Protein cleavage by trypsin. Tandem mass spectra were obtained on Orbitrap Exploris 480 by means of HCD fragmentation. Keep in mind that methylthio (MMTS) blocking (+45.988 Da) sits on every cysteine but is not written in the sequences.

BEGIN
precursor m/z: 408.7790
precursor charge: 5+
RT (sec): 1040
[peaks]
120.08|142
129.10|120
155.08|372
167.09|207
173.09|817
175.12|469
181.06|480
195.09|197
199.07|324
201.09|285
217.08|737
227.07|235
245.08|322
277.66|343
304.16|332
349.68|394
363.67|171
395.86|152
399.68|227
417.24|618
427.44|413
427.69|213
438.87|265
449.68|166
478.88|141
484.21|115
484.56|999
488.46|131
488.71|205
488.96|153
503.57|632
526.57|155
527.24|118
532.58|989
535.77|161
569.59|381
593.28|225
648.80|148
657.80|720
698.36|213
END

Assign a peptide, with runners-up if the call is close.
AEDESGHEDRTDSGHIER
Confidence in the match: firm

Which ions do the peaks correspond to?
167.09 -> int. GH-CO, 173.09 -> a2, 175.12 -> y1, 195.09 -> int. GH, 199.07 -> int. ES-H2O, 201.09 -> b2, 217.08 -> int. ES, 227.07 -> int. ED-H2O, 245.08 -> int. ED, 277.66 -> y4++, 304.16 -> y2, 349.68 -> y6++, 395.86 -> y10+++, 417.24 -> y3, 438.87 -> y11+++, 484.56 -> y12+++, 503.57 -> y13+++, 532.58 -> y14+++, 535.77 -> y9++, 593.28 -> y10++, 648.80 -> y11-H2O++, 657.80 -> y11++, 698.36 -> y6

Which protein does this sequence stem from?
Uncharacterized protein (AXG93_938s1040, A0A176VRJ9), residues 2712 to 2729 (shared; other genes: 1).

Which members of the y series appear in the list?
y1, y2, y3, y4, y6, y9, y10, y11, y12, y13 and y14.

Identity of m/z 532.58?
At m/z 532.58 the ion is y14+++, which denotes the last 14 residues (SGHEDRTDSGHIER), charge 3+.